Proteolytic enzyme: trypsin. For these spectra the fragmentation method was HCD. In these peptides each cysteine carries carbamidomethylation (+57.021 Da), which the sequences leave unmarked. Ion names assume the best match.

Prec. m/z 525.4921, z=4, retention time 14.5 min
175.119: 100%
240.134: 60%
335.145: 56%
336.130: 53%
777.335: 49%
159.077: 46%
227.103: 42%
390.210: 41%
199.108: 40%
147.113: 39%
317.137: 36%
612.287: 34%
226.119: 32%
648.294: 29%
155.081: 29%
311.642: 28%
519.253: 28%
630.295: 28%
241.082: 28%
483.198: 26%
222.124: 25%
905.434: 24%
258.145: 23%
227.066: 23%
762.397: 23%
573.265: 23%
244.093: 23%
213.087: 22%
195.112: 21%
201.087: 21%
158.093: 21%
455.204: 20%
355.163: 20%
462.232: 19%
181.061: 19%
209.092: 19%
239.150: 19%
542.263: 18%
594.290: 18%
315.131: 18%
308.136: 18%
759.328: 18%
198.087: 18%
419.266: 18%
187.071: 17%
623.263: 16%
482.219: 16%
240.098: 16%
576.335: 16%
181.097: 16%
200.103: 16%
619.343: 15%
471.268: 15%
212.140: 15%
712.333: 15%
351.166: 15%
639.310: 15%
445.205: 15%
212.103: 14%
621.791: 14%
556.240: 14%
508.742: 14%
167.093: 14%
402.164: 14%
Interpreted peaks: y(1) = 175.12, y(3) = 390.21, y(4) = 519.25, y(5) = 648.29, y(6) = 777.34, y(7) = 905.43, y(10)++ = 630.30, y(1)-NH3 = 158.09, y(6)-H2O = 759.33, y(8)-NH3++ = 508.74, y(9)-NH3++ = 573.27, y(10)-NH3++ = 621.79, b(2)-H2O = 198.09, b(3)-H2O = 335.15, b(3)-NH3 = 336.13, b(4)-H2O = 482.22, b(4)-NH3 = 483.20, b(6)-NH3 = 623.26, b(6)-H2O++ = 311.64, internal-AS[-18.0106]A = 212.10, internal-PEQ = 355.16
Assignment: QSHFAS[-18.0106]AEPEQKEEESQR [leaning]; QS[-18.0106]HFASAEPEQKEEESQR [doubtful]; QSHFASAE[-18.0106]PEQKEEESQR [doubtful]